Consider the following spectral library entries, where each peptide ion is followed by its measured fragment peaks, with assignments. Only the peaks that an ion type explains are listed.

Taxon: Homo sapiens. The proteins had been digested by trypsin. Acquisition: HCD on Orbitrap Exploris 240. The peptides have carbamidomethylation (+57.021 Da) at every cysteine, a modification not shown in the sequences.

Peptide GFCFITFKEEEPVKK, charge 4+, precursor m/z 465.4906
120.08  10000 [imm F]
129.10  6182 [y1-H2O]
130.09  1006 [y1-NH3]
133.04  2708 [imm C(cam)]
147.11  1970 [y1]
177.10  8853 [a2]
187.14  2249 [int IT-CO]
205.10  934 [b2]
215.14  1915 [int IT]
233.17  1626 [int FI-CO]
261.16  750 [int FI]
275.21  916 [y2]
280.11  3870 [int FC-CO]
308.11  1477 [int FC]
471.33  1595 [y4]
493.78  938 [y8++]
552.29  714 [y13+++]
567.31  1163 [y9++]
617.84  2742 [y10++]
674.38  1743 [y11++]
747.91  707 [y12++]
858.46  1499 [y7]
Confidence: 0.99

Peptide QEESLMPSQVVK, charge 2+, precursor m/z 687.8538
129.10  1362 [y1-H2O]
130.09  698 [y1-NH3]
147.11  1613 [y1]
230.11  1512 [a2]
240.10  1154 [b2-H2O]
241.08  2211 [b2-NH3]
246.18  1007 [y2]
258.11  1592 [b2]
295.14  584 [int PSQ-H2O]
313.15  1282 [int PSQ]
345.25  584 [y3]
369.14  706 [b3-H2O]
370.12  965 [b3-NH3]
387.15  644 [b3]
412.22  1693 [int PSQV]
456.17  687 [b4-H2O]
457.16  1592 [b4-NH3]
511.29  1098 [int PSQVV]
569.26  906 [b5-H2O]
657.39  10000 [y6]
678.85  3474 [precursor-H2O++]
700.30  1478 [b6-H2O]
788.43  4355 [y7]
901.52  1282 [y8]
988.55  1927 [y9]
1012.44  758 [b9-H2O]
1111.51  614 [b10-H2O]
1117.59  2140 [y10]
Confidence: 0.99